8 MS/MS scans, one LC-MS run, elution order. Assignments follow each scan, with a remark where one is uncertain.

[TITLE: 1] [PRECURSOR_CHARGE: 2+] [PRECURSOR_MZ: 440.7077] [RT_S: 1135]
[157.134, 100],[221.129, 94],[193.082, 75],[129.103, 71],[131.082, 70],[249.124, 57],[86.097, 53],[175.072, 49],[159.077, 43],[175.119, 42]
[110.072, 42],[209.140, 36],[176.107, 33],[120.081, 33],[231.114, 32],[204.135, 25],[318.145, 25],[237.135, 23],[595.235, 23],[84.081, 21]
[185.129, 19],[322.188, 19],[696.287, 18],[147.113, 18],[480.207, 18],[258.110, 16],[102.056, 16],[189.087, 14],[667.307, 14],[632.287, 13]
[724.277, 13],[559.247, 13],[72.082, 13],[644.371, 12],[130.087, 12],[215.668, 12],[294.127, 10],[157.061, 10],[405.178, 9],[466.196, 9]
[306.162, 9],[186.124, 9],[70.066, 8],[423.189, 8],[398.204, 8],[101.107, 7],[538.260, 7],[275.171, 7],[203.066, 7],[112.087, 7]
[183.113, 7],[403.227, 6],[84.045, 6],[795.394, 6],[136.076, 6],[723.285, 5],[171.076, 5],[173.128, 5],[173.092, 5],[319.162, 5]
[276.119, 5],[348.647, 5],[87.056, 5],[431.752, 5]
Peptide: AITEM[Oxidation]N[Deamidated]GK - fairly confident, 95%
Peak labels: immonium E-H2O at 84.045 | immonium K-NH3 at 84.081 | immonium L/I at 86.097 | immonium K at 101.107 | immonium E at 102.056 | y1-H2O+ at 129.103 | y1-NH3+ at 130.087 | y1+ at 147.113 | a2+ at 157.134 | b2+ at 185.129 | y2-H2O+ at 186.124 | y2+ at 204.135 | y3+ at 319.162 | y6++ at 348.647 | y4+ at 466.196 | y5+ at 595.235 | y6-CH4SO+ at 632.287 | y6+ at 696.287

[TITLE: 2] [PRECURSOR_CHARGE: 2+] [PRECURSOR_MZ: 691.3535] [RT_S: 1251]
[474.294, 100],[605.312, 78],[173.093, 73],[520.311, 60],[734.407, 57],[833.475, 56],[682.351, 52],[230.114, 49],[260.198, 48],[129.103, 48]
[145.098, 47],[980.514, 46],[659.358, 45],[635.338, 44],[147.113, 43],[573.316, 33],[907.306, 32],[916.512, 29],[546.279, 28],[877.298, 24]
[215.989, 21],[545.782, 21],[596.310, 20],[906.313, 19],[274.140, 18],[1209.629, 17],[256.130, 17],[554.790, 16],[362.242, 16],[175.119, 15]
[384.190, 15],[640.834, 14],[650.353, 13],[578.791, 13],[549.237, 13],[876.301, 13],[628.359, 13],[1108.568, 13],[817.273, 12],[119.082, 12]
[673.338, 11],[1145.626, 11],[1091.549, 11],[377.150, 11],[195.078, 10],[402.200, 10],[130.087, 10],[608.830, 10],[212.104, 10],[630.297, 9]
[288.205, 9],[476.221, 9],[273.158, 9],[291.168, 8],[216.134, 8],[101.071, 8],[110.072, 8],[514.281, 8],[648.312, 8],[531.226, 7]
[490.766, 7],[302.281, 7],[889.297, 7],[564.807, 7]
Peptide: TATQM[Oxidation]VVDGTSKK - confident, 99%
Peak labels: immonium Q at 101.071 | y1-H2O+ at 129.103 | y1-NH3+ at 130.087 | a2+ at 145.098 | y1+ at 147.113 | b2+ at 173.093 | TQ-H2O internal at 212.104 | SK internal at 216.134 | TQ internal at 230.114 | b3-H2O+ at 256.130 | b3+ at 274.140 | y3+ at 362.242 | TQM[Oxidation] internal at 377.150 | b4-H2O+ at 384.190 | b4+ at 402.200 | TQM[Oxidation]V internal at 476.221 | y9++ at 490.766 | y5+ at 520.311 | b5-H2O+ at 531.226 | y10-H2O++ at 545.782 | y10-NH3++ at 546.279 | b5+ at 549.237 | y10++ at 554.790 | y11-CH4SO++ at 573.316 | y11-H2O++ at 596.310 | y11++ at 605.312 | y12-CH4SO++ at 608.830 | b6-H2O+ at 630.297 | y6+ at 635.338 | y12++ at 640.834 | b6+ at 648.312 | prec-CH4SO++ at 659.358 | prec-H2O++ at 682.351 | y7+ at 734.407 | y8+ at 833.475 | y9-CH4SO+ at 916.512 | y9+ at 980.514 | y10-NH3+ at 1091.549 | y10+ at 1108.568 | y11-CH4SO+ at 1145.626 | y11+ at 1209.629

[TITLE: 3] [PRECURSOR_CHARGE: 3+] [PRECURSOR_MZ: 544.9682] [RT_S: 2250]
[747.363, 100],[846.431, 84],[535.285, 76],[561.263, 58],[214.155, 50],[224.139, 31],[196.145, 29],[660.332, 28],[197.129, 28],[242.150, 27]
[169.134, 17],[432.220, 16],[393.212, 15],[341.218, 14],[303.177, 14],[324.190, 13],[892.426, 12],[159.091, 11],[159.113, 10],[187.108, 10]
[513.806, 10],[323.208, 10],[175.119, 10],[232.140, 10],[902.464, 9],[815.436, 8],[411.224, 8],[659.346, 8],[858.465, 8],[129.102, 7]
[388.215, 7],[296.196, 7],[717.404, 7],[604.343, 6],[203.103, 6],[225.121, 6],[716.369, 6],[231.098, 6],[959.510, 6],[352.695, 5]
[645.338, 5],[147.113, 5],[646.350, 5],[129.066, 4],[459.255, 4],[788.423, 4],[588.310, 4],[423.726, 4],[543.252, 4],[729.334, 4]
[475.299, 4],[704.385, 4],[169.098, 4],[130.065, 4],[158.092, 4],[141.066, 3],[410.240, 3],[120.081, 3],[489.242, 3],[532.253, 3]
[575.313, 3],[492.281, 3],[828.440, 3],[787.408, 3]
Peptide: RDPYLAAQLEATKR isolated at M+1 - leaning, 80% or anything else - doubtful, 20%
Peak labels: y1-NH3+ at 158.092 | y1+ at 175.119 | y4+ at 475.299 | b4+ at 532.253 | y5+ at 604.343 | b5+ at 645.338 | b6+ at 716.369 | b7+ at 787.408

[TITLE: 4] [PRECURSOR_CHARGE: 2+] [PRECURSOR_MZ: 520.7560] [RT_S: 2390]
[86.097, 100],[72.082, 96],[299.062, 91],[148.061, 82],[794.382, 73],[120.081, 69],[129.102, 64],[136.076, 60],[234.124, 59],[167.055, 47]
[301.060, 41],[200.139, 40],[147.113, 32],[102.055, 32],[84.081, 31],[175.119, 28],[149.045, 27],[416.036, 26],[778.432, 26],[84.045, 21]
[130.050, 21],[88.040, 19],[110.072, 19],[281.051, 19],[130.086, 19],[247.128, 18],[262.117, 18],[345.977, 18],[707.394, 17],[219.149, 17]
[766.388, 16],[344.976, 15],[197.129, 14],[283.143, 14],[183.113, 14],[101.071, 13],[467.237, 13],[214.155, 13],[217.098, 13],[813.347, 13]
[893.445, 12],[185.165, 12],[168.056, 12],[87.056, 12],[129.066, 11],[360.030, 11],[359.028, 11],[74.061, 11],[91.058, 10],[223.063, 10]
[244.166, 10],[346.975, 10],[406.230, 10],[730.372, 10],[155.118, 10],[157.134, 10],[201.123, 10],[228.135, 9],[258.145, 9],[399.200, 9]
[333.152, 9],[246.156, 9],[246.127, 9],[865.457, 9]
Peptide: YFRPTEVE - fairly confident, 90%
Peak labels: immonium V at 72.082 | immonium T at 74.061 | immonium E-H2O at 84.045 | immonium E at 102.055 | immonium F at 120.081 | y1-H2O+ at 130.050 | immonium Y at 136.076 | y1+ at 148.061 | y2+ at 247.128 | a2+ at 283.143 | b3+ at 467.237 | y6+ at 730.372 | a6+ at 766.388 | b6+ at 794.382 | a7+ at 865.457 | b7+ at 893.445

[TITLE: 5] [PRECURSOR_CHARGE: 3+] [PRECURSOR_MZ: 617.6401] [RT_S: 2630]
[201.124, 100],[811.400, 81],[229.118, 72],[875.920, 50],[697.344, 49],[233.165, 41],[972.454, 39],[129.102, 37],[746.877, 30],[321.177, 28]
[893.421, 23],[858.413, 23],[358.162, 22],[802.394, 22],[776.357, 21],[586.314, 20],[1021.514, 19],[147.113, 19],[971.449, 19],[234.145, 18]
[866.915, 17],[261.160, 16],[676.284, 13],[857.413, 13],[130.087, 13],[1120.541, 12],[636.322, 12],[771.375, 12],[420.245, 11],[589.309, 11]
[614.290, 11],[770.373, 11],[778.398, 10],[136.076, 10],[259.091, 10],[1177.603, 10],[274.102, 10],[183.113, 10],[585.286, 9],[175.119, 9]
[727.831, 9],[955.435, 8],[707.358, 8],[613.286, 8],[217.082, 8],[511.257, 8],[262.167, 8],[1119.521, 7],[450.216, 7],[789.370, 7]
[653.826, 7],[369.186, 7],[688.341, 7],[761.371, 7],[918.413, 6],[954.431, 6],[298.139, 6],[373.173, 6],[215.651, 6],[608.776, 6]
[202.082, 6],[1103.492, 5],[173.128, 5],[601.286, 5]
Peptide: VEEVSEGVKDAASEVSSK isolated at M+1 - confident, 99%
Peak labels: y1-H2O+ at 129.102 | y1-NH3+ at 130.087 | y1+ at 147.113 | a2+ at 201.124 | SE internal at 217.082 | b2+ at 229.118 | y2+ at 234.145 | EE internal at 259.091 | SEG internal at 274.102 | y3+ at 321.177 | b3+ at 358.162 | VSEG internal at 373.173 | y4+ at 420.245 | y10++ at 511.257 | y12++ at 589.309 | y6+ at 636.322 | y13++ at 653.826 | y14-H2O++ at 688.341 | y14++ at 697.344 | y7+ at 707.358 | y15++ at 746.877 | y8-NH3+ at 761.371 | y8+ at 778.398 | y16-H2O++ at 802.394 | y16++ at 811.400 | y17-H2O++ at 866.915 | y17++ at 875.920 | y9+ at 893.421 | y10+ at 1021.514 | y12+ at 1177.603

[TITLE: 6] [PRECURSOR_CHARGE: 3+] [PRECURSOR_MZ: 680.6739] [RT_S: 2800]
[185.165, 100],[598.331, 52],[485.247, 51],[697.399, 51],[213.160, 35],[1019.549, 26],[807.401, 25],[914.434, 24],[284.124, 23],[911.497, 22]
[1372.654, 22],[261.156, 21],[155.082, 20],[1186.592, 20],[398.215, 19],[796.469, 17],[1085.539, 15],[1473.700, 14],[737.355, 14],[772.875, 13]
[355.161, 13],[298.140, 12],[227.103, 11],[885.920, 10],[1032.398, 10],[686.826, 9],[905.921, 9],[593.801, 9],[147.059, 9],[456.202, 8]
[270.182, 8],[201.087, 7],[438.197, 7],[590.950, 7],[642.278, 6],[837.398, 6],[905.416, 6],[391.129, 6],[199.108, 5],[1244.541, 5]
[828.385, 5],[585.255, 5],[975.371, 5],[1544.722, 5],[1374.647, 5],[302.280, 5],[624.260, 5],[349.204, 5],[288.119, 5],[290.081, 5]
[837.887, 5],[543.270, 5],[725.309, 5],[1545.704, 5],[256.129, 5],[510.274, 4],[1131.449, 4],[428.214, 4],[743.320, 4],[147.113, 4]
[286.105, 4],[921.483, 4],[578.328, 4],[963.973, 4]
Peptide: IVGPEATGETC[Propionamide]DVVISHGGK - fairly confident, 90%
Peak labels: y1+ at 147.113 | GP internal at 155.082 | a2+ at 185.165 | PE-CO internal at 199.108 | EA internal at 201.087 | b2+ at 213.160 | PE internal at 227.103 | y3+ at 261.156 | b3+ at 270.182 | GPE internal at 284.124 | TGE internal at 288.119 | C[Propionamide]D internal at 290.081 | PEA internal at 298.140 | y7++ at 349.204 | GPEA internal at 355.161 | TC[Propionamide]D internal at 391.129 | y4+ at 398.215 | y5+ at 485.247 | y10++ at 543.270 | PEATGE internal at 585.255 | y17+++ at 590.950 | y11++ at 593.801 | y6+ at 598.331 | y13++ at 686.826 | y7+ at 697.399 | y14++ at 737.355 | y15++ at 772.875 | y8+ at 796.469 | y16-H2O++ at 828.385 | y16++ at 837.398 | y17++ at 885.920 | y18-NH3++ at 905.921 | y9+ at 911.497 | y18++ at 914.434 | y19++ at 963.973 | y10+ at 1085.539 | y11+ at 1186.592 | b12+ at 1244.541 | y13+ at 1372.654 | y14+ at 1473.700

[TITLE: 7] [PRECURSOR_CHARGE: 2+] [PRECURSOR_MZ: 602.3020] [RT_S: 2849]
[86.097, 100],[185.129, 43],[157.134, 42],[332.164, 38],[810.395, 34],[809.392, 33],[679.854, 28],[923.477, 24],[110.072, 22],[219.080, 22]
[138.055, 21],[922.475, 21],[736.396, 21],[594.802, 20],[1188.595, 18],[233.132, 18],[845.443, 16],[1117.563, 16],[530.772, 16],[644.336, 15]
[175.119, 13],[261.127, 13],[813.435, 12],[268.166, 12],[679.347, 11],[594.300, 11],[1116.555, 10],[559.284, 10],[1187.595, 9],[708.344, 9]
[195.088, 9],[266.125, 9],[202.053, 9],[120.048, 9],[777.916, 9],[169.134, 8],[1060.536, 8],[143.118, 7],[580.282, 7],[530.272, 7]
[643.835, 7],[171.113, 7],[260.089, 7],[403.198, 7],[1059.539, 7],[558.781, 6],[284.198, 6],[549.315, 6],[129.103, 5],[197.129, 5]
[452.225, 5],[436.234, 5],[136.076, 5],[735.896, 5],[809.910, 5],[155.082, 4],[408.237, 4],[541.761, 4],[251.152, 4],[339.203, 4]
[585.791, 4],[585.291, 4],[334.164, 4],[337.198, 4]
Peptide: SDGVGSLNLEGR - doubtful, 35% or anything else - leaning, 65%
Peak labels: immonium L/I at 86.097 | y1+ at 175.119 | b3+ at 260.089 | y11++ at 558.781 | y8+ at 845.443 | y11+ at 1116.555

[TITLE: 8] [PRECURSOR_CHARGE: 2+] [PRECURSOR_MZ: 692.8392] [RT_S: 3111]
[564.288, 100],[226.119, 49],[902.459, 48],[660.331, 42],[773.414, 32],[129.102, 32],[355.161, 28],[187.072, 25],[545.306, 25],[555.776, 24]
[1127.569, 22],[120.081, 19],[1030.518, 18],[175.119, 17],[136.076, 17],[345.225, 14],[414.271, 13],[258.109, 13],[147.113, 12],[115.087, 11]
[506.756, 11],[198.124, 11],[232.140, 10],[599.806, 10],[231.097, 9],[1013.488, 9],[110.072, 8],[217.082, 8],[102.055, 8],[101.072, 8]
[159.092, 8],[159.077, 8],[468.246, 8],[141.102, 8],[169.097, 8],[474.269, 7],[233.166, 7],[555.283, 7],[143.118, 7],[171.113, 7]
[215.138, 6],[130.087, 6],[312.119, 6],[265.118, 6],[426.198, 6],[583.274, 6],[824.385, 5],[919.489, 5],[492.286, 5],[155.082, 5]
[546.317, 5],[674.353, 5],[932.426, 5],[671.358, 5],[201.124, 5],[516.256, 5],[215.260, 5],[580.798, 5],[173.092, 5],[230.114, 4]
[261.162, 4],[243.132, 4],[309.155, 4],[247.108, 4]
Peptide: ADAPQEIDAELGR - confident, 99%
Peak labels: immonium Q at 101.072 | immonium E at 102.055 | AP-CO internal at 141.102 | LG-CO internal at 143.118 | a2+ at 159.077 | AP internal at 169.097 | LG internal at 171.113 | y1+ at 175.119 | b2+ at 187.072 | PQ-CO internal at 198.124 | PQ internal at 226.119 | a3+ at 230.114 | y2+ at 232.140 | b3+ at 258.109 | y3+ at 345.225 | b4+ at 355.161 | APQE internal at 426.198 | PQEI internal at 468.246 | y4+ at 474.269 | y9-H2O++ at 506.756 | y5+ at 545.306 | y10-H2O++ at 555.283 | y10-NH3++ at 555.776 | y10++ at 564.288 | PQEID internal at 583.274 | y11++ at 599.806 | y6+ at 660.331 | y7+ at 773.414 | y8+ at 902.459 | y9-NH3+ at 1013.488 | y9+ at 1030.518 | y10+ at 1127.569

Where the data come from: Biological source: Ectocarpus siliculosus. Recorded for this sample: strain: Ec32; material: histones from isolated nuclei; extract: acid-extracted histones, SDS-PAGE gel band, protease digest. The peptides come from proteins digested with trypsin. The mass spectrometer used was Q Exactive HF-X, with HCD as the fragmentation method.